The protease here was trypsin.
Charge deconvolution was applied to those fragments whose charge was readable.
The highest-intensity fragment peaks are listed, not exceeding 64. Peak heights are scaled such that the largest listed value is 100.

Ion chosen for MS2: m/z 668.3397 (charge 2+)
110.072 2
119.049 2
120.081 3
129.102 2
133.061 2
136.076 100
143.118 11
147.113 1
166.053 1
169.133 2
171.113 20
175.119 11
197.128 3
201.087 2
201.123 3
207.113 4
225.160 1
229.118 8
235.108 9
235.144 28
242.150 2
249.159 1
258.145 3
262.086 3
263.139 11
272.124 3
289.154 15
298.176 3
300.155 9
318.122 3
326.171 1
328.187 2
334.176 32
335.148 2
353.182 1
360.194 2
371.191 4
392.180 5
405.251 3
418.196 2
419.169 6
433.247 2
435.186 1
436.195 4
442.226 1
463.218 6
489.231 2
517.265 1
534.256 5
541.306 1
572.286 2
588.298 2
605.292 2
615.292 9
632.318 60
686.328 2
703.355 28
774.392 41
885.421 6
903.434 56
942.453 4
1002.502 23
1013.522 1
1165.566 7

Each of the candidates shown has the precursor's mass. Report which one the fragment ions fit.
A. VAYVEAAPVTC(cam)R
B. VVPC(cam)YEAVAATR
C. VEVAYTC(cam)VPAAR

Best fit: A

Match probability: 99%
Fragment ions: 175.12 is y1, 335.15 is y2, 436.20 is y3, 632.32 is y5, 703.36 is y6, 774.39 is y7, 903.43 is y8, 1002.50 is y9, 1165.57 is y10, 171.11 is b2, 334.18 is b3, 433.25 is b4, 318.12 is y2-NH3, 419.17 is y3-NH3, 615.29 is y5-NH3, 686.33 is y6-NH3, 885.42 is y8-H2O, 143.12 is a2, 405.25 is a4, 169.13 is internal PV-CO, 197.13 is internal PV, 201.09 is internal EA, 201.12 is internal VT, 207.11 is internal AY-CO, 229.12 is internal VE, 235.11 is internal AY, 235.14 is internal YV-CO, 262.09 is internal TC(cam), 263.14 is internal YV, 272.12 is internal EAA, 298.18 is internal PVT, 300.16 is internal VEA, 371.19 is internal VEAA, 392.18 is internal YVE, 463.22 is internal AYVE, 136.08 is immonium Y